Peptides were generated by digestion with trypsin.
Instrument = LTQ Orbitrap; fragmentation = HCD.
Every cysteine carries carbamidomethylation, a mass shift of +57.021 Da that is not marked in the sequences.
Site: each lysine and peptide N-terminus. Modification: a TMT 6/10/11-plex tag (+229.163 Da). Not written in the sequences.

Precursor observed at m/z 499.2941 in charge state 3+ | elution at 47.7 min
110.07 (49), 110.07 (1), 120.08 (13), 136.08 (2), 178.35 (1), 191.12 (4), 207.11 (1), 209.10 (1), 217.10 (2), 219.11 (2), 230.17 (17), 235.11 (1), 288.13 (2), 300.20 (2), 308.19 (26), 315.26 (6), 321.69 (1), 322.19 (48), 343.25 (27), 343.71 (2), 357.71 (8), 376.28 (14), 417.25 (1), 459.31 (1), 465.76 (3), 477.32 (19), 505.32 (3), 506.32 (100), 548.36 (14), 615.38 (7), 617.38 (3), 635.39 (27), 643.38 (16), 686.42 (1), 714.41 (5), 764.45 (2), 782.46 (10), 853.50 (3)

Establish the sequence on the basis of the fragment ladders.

Precursor record: m/z 499.2941 | charge 3+ | neutral mass 1494.860 Da.

y ions, from the C-terminus, starting at water plus a proton (19.018):
y1 376.28: +357.26 = K(+229.16)
y2 477.32: +101.04 = T
y3 548.36: +71.04 = A
y4 635.39: +87.03 = S
y5 782.46: +147.07 = F
y6 853.50: +71.04 = A
Last y ion to MH+: 642.37 = a stretch of undetermined residues

b fragments, read from the N-terminus, starting with one proton (1.007):
b1 343.25: +342.24 = L/I with the terminal +229.16
b2 506.32: +163.07 = Y
b3 643.38: +137.06 = H
b4 714.41: +71.03 = A

Match: LYHAFSATK, calculated mass 1494.860 Da. Caveat: nothing in these steps tells L from I.

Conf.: confident, 99%
Matched peaks:
110.07  imm(H)
120.08  imm(F)
136.08  imm(Y)
191.12  internal-AF-CO
207.11  internal-FS-CO
209.10  internal-HA
217.10  internal-FS-H2O
219.11  internal-AF
230.17  cleaved tag
235.11  internal-FS
315.26  a1
322.19  b3 2+
343.25  b1
357.71  b4 2+
376.28  y1
459.31  y2-H2O
465.76  b6-H2O 2+
477.32  y2
506.32  b2
548.36  y3
615.38  a3
617.38  y4-H2O
635.39  y4
643.38  b3
686.42  a4
714.41  b4
764.45  y5-H2O
782.46  y5
853.50  y6